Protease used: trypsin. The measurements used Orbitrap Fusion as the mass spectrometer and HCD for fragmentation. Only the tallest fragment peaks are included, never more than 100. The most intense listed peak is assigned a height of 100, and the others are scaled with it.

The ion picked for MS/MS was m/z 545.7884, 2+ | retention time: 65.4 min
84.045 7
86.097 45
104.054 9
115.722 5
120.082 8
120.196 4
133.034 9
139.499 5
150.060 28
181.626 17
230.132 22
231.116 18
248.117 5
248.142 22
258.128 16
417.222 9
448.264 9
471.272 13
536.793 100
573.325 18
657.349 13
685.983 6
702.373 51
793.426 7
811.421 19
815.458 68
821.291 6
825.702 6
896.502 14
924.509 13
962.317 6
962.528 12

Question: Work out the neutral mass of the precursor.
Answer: Multiplying (m/z − 1.00728) by 2 gives a neutral mass of 1089.562 Da.

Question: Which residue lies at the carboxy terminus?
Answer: It is methionine (M).

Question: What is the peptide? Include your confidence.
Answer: QFIERPGIM
Certainty: 99%

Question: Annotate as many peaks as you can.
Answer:
imm. E-H2O 84.045
imm. L/I 86.097
imm. M 104.054
imm. F 120.082
y1 150.060
a2 248.142
b2-H2O 258.128
y4 417.222
b8^2+ 471.272
precursor-H2O^2+ 536.793
y5 573.325
b5-NH3 657.349
y6 702.373
b7-NH3 811.421
y7 815.458
b8-NH3 924.509
y8 962.528

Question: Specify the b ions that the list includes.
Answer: b8.